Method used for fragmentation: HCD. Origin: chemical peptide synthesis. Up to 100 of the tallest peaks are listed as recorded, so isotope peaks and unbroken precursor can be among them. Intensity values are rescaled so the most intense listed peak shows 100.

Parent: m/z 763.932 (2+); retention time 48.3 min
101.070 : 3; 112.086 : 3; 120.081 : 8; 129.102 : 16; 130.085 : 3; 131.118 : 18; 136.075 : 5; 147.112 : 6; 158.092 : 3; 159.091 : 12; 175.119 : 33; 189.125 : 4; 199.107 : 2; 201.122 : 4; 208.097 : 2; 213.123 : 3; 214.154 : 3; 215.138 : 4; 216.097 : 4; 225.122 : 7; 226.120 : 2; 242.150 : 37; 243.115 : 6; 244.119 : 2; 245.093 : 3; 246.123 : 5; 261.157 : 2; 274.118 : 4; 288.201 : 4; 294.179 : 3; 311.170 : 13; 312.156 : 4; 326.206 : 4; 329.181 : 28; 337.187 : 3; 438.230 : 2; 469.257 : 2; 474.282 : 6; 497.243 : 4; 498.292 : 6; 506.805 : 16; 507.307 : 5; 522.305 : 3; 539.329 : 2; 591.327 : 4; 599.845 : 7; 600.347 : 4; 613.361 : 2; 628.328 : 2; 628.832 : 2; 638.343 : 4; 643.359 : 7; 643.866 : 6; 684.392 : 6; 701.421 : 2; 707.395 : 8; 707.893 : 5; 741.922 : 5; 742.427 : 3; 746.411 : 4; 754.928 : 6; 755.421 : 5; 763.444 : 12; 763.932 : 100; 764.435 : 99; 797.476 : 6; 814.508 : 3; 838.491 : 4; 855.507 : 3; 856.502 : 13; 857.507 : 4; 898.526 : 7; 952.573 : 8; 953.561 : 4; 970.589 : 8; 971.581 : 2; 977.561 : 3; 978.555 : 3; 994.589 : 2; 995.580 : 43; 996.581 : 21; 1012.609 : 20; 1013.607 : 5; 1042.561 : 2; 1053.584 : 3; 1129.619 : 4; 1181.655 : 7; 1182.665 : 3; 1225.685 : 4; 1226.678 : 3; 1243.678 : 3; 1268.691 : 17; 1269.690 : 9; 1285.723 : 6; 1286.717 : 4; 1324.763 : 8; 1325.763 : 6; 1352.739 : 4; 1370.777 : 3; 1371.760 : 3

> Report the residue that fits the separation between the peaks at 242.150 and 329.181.
It works out to 87.031, which fits serine (S) (residue mass 87.032).

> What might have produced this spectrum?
{"LQSWPTLARWLR": "99%"}

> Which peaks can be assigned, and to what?
175.119	y1
288.201	y2
474.282	y3
701.421	y5
814.508	y6
1012.609	y8
506.805	y8++
599.845	y9++
1285.723	y10
643.359	y10++
707.395	y11++
242.150	b2
329.181	b3
1053.584	b9
1352.739	b11
158.092	y1-NH3
613.361	y4-NH3
684.392	y5-NH3
797.476	y6-NH3
898.526	y7-NH3
994.589	y8-H2O
995.580	y8-NH3
498.292	y8-NH3++
1181.655	y9-NH3
591.327	y9-NH3++
1268.691	y10-NH3
225.122	b2-NH3
311.170	b3-H2O
312.156	b3-NH3
497.243	b4-H2O
214.154	a2
754.928	precursor-H2O++
763.932	precursor++
199.107	int(PT)
215.138	int(TL)
216.097	int(QS)
246.123	int(SW-CO)
274.118	int(SW)
539.329	int(PTLAR)
101.070	imm. Q
112.086	imm. R-NH3
159.091	imm. W
507.307	y8++ 13C
600.347	y9++ 13C
643.866	y10++ 13C
707.893	y11++ 13C
764.435	precursor++ 13C
996.581	y8-NH3 13C
1013.607	y8 13C
1182.665	y9-NH3 13C
1269.690	y10-NH3 13C
1286.717	y10 13C

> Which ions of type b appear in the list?
b2, b3, b9 and b11.

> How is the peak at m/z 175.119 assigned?
m/z 175.119 is labelled y1, which refers to the last residue (R), charge 1+.

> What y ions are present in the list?
y1, y2, y3, y5, y6, y8, y9, y10 and y11.